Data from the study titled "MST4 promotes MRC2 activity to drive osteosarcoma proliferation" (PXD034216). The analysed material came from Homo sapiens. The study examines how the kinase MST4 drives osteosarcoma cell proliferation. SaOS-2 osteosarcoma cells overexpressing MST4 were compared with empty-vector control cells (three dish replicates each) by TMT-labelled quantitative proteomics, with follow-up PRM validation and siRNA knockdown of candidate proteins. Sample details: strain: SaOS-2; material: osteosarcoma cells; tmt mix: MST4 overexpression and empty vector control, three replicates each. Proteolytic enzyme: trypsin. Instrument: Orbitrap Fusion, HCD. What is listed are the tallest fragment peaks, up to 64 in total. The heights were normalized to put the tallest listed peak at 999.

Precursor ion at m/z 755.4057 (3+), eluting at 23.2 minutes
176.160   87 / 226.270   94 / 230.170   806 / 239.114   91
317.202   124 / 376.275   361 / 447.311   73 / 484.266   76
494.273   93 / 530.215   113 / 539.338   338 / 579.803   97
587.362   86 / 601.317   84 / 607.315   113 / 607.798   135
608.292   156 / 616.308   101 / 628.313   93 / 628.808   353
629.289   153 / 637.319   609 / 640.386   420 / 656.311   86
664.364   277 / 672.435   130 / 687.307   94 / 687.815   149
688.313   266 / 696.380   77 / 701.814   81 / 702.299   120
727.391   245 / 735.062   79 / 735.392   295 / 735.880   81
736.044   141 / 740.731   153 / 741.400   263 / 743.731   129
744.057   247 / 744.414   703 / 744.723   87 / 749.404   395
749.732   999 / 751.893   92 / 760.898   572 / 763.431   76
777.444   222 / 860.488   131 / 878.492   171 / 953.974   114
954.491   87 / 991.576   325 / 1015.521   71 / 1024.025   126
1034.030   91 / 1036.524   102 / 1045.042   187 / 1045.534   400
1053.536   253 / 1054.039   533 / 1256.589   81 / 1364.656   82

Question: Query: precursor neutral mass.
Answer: Neutral mass: 2263.195 Da; formula: (m/z − 1.00728) × 3.

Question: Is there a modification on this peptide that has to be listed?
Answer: Yes, the following: a TMT 6/10/11-plex tag on the N-terminus and a TMT 6/10/11-plex tag on K15.

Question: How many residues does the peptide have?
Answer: A total of 15 residues.

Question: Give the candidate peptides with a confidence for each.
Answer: (tmt)-SVGRDEREDITHTYK(tmt)
Confidence in the match: 0.99

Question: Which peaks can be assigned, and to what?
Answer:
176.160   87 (unknown) / 226.270   94 (unknown) / 230.170   806 (intact tag) / 239.114   91 (int. TH)
317.202   124 (b1) / 376.275   361 (y1) / 447.311   73 (unknown) / 484.266   76 (unknown)
494.273   93 (unknown) / 530.215   113 (unknown) / 539.338   338 (y2) / 579.803   97 (b8^2+)
587.362   86 (unknown) / 601.317   84 (unknown) / 607.315   113 (unknown) / 607.798   135 (unknown)
608.292   156 (unknown) / 616.308   101 (unknown) / 628.313   93 (b9-H2O^2+) / 628.808   353 (b9-NH3^2+)
629.289   153 (unknown) / 637.319   609 (b9^2+) / 640.386   420 (y3) / 656.311   86 (unknown)
664.364   277 (unknown) / 672.435   130 (unknown) / 687.307   94 (unknown) / 687.815   149 (unknown)
688.313   266 (unknown) / 696.380   77 (y9^2+) / 701.814   81 (unknown) / 702.299   120 (unknown)
727.391   245 (b5-NH3) / 735.062   79 (unknown) / 735.392   295 (unknown) / 735.880   81 (unknown)
736.044   141 (unknown) / 740.731   153 (unknown) / 741.400   263 (unknown) / 743.731   129 (unknown)
744.057   247 (unknown) / 744.414   703 (b5) / 744.723   87 (unknown) / 749.404   395 (precursor-H2O^3+)
749.732   999 (precursor-NH3^3+) / 751.893   92 (y10-H2O^2+) / 760.898   572 (y10^2+) / 763.431   76 (unknown)
777.444   222 (y4) / 860.488   131 (y5-H2O) / 878.492   171 (y5) / 953.974   114 (unknown)
954.491   87 (unknown) / 991.576   325 (y6) / 1015.521   71 (unknown) / 1024.025   126 (unknown)
1034.030   91 (unknown) / 1036.524   102 (unknown) / 1045.042   187 (unknown) / 1045.534   400 (unknown)
1053.536   253 (unknown) / 1054.039   533 (unknown) / 1256.589   81 (unknown) / 1364.656   82 (unknown)

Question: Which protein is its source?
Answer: Protein-glutamine gamma-glutamyltransferase 2 (TGM2, P21980), residues 430 to 444.

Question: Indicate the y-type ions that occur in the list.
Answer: y1, y2, y3, y4, y5, y6, y9 and y10.

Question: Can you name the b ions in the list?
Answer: b1, b5, b8 and b9.

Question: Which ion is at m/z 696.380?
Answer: Peak at m/z 696.380, assigned y9^2+: the last 9 residues (REDITHTYK), charge 2+.